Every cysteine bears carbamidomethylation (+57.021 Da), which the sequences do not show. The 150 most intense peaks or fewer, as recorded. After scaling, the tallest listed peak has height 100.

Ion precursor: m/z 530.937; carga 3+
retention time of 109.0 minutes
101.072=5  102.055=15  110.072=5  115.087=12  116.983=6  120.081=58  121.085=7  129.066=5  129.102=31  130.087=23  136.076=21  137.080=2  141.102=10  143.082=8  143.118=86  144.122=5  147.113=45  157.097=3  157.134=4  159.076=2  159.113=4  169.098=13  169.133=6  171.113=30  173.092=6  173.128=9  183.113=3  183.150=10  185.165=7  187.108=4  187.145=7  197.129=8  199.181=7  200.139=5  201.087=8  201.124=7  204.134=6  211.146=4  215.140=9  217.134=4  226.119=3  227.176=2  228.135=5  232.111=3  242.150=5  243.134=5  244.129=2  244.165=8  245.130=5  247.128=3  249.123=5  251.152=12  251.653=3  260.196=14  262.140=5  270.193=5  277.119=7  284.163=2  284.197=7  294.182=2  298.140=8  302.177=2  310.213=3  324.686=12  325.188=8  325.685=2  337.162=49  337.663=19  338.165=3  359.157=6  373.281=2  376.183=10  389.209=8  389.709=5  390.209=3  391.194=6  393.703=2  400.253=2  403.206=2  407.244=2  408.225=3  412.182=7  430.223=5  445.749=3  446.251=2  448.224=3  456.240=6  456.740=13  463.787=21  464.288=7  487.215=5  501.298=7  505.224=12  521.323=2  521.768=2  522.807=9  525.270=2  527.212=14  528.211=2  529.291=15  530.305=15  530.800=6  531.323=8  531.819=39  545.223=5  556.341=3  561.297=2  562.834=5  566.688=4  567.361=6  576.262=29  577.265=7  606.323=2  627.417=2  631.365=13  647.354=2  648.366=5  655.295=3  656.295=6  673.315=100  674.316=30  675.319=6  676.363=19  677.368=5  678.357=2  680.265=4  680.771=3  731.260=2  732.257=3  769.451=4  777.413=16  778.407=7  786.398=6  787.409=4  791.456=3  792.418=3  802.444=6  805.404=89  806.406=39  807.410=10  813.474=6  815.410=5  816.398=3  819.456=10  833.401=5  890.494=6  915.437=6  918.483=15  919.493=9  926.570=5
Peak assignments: y1 (147.113); y2 (262.140); y3 (376.183); y4 (505.224); y5 (576.262); y6 (673.315); y6^2 (337.162); y7 (786.398); y7^2 (393.703); y8 (915.437); b2 (270.193); b3 (430.223); b4 (529.291); b5 (676.363); b6 (805.404); b6^2 (403.206); b7 (918.483); y1-H2O (129.102); y1-NH3 (130.087); y2-H2O (244.129); y3-NH3 (359.157); y4-H2O (487.215); y6-NH3 (656.295); a4 (501.298); a5 (648.366); a6 (777.413); a7 (890.494); internal-PA-CO (141.102); internal-PA (169.098); internal-AE-CO (173.092); internal-LP-CO (183.150); internal-AE (201.087); internal-LP (211.146); internal-EL-CO (215.140); internal-EL (243.134); internal-FE-CO (249.123); internal-FE (277.119); internal-PAE (298.140); internal-PAEN (412.182); internal-PAEND (527.212); immonium E (102.055); immonium F (120.081); immonium F M+1 (121.085); y6^2 M+1 (337.663); y6^2 M+2 (338.165); internal-PAEND M+1 (528.211); y5 M+1 (577.265); y6 M+1 (674.316); y6 M+2 (675.319); b5 M+1 (677.368); b6 M+1 (806.406); b6 M+2 (807.410); b7 M+1 (919.493)
Match: LRCVFELPAENDK, 99%
Modified residues: only the fixed ones; Chemical formula: C69H111N19O22S; Theoretical neutral mass: 1589.7872 Da; Share of listed intensity explained: 56%; Backbone bonds with an ion: 11 of 12; Taxon: Homo sapiens; Order taken from the database: L1-R2

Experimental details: The sample originates from Homo sapiens. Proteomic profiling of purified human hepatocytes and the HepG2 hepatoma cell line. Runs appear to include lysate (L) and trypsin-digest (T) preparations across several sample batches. Sample details: method: Q Exactive, LC-MS/MS. Proteins were cut into peptides with trypsin. Fragmented using HCD.